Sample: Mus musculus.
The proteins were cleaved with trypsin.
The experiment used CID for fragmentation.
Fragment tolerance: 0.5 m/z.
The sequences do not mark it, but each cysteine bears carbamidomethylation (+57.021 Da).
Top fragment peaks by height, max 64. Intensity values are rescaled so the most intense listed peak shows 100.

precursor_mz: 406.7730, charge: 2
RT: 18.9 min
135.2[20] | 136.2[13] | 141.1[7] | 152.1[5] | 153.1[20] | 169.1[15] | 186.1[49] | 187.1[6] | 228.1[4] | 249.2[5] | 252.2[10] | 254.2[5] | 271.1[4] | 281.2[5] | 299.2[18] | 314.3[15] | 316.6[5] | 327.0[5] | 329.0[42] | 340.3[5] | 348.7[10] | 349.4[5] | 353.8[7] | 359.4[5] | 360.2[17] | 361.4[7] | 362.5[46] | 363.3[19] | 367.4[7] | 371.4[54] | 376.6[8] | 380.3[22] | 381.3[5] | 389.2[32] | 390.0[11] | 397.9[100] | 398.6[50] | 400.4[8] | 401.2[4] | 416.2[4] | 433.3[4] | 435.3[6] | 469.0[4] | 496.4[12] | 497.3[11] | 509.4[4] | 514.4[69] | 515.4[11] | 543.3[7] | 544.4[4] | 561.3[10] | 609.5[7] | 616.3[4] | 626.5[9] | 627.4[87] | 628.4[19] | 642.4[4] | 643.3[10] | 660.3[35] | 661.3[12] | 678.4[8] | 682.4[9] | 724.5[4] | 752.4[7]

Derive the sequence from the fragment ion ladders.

The precursor appears at m/z 406.7730 with charge 2+; its neutral mass is 811.531 Da.

y fragments, read from the C-terminus, starting with one water and one proton (19.018):
y? 153.1: +134.1 = a stretch of undetermined residues
y? 252.2: +99.1 = V
y? 380.3: +128.1 = K/Q
y? 514.4: +134.1 = a stretch of undetermined residues
y? 627.4: +113.0 = L/I
Last y ion to whole peptide (MH+): 185.1 = perhaps A + N, or G + K/Q (order unknown)

b series, reading in from the N-terminus, initial value a proton (1.007):
b2 186.1: +185.1 = perhaps A + N, or G + K/Q (order unknown)
b3 299.2: +113.1 = L/I
b? 433.3: +134.1 = a stretch of undetermined residues
b? 561.3: +128.0 = K/Q
b? 660.3: +99.0 = V
Whole peptide (MH+, less water) minus the last b ion: 134.2 = a stretch of undetermined residues

Reading, N- to C-terminus: {185.1}L{134.1}(K/Q)V{134.1} (unresolved stretches are given as masses). Read L as L or I.

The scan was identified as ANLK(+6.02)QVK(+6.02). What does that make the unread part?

- AN: calculated 185.080, observed 185.1
- K(+6.02): calculated 134.115, observed 134.1
- K(+6.02): calculated 134.115, observed 134.1
The peptide's calculated mass is 811.532 Da.

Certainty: very high
Fragment matches: 135.2 = y1-H2O; 153.1 = y1; 169.1 = b2-NH3; 186.1 = b2; 252.2 = y2; 271.1 = a3; 281.2 = b3-H2O; 299.2 = b3; 314.3 = y5++; 371.4 = y6++; 380.3 = y3; 381.3 = y3 13C; 397.9 = parent-H2O++; 416.2 = b4-NH3; 433.3 = b4; 496.4 = y4-H2O; 514.4 = y4; 515.4 = y4 13C; 543.3 = b5-H2O; 561.3 = b5; 609.5 = y5-H2O; 627.4 = y5; 628.4 = y5 13C; 642.4 = b6-H2O; 643.3 = b6-NH3; 660.3 = b6; 661.3 = b6 13C; 724.5 = y6-NH3